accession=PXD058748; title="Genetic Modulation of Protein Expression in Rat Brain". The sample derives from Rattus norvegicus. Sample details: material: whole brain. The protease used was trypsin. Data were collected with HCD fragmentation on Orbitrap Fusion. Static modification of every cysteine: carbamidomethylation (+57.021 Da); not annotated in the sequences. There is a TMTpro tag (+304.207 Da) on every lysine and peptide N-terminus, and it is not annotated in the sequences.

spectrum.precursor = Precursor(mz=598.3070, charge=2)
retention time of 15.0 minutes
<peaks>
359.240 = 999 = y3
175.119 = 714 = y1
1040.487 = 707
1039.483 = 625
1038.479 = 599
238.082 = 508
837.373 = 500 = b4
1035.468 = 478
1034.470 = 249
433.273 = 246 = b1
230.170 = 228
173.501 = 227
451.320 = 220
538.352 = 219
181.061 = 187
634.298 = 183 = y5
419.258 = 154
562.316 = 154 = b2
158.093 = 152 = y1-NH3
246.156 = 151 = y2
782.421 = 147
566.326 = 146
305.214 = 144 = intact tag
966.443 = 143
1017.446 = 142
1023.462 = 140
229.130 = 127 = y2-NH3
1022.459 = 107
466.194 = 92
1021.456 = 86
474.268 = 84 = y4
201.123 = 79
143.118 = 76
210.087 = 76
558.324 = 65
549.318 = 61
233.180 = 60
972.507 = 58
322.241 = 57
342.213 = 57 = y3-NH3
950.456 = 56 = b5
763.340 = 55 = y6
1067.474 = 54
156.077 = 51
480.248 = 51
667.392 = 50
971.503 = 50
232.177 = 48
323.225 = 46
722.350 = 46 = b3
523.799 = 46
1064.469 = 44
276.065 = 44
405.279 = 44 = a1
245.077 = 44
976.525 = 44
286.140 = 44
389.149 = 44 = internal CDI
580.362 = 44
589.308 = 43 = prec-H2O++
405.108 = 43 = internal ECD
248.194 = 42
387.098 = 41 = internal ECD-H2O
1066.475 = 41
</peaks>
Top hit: QECDIAR (prob. 0.99)
PTMs: only the fixed ones
Chemical formula: C42[13C]7H83N13[15N]2O17S
Mass error: +0.6 ppm
Bond coverage: 6 of 6
Residues whose order the peaks leave open: none